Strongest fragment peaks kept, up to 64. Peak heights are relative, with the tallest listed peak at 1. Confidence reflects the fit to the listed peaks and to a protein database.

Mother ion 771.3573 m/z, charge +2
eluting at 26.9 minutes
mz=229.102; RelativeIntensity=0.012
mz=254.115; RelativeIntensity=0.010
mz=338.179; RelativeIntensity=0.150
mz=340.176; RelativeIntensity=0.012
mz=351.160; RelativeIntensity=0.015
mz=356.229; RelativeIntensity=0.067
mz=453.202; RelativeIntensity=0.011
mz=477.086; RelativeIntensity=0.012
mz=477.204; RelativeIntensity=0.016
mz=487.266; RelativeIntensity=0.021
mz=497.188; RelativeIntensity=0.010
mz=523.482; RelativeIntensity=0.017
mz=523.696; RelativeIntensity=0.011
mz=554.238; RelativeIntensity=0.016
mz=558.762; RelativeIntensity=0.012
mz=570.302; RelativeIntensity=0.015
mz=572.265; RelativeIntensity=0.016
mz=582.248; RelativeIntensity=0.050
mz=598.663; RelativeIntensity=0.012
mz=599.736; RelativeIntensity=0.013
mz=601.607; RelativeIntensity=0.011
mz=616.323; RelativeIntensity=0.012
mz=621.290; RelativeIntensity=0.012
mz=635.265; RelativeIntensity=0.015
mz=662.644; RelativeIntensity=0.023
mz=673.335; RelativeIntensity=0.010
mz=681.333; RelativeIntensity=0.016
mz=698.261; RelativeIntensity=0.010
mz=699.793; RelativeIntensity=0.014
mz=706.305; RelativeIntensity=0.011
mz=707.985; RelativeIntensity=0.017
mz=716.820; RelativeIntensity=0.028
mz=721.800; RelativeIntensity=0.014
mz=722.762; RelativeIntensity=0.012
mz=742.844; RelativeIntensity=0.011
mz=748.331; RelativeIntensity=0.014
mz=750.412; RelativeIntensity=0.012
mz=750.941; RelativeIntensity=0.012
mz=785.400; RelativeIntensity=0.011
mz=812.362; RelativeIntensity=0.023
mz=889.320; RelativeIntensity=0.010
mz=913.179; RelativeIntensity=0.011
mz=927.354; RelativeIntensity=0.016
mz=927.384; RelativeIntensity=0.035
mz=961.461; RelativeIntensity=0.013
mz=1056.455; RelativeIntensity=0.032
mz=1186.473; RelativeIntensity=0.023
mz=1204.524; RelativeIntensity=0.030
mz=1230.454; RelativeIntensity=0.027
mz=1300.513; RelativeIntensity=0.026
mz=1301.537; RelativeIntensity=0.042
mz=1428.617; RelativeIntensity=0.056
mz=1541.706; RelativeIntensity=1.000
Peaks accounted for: {"338.179": "y2", "453.202": "y3", "582.248": "y4", "681.333": "y5", "812.362": "y6", "927.384": "y7", "1186.473": "y9", "1300.513": "y10", "1428.617": "y11", "356.229": "b3", "487.266": "b4", "1204.524": "b10", "706.305": "y11-NH3++", "1541.706": "parent"}
Ranked matches: {"LKNMQDMVEDYR": "99%"}
Modified residues: none
Calculated monoisotopic mass: 1540.7014 Da
Mass error: -0.9 ppm
Bond coverage: 10 of 11
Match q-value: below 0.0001
Protein match: Keratin, type II cytoskeletal 1 (KRT1, P04264)
Protein's organism: Homo sapiens
Measured neutral mass: 1540.700 Da
Peptide ends: one end was not made by the enzyme
Stretches of unproven order: Y11-R12

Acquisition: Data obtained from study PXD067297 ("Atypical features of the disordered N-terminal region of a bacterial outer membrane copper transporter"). Origin (species): Caulobacter vibrioides NA1000. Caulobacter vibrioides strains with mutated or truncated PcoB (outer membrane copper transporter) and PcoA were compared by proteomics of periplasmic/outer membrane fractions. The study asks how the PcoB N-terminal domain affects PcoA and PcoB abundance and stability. Recorded for this sample: strain: NA1000; medium: PYE. Digestion was done with trypsin. The spectra were recorded on timsTOF Pro.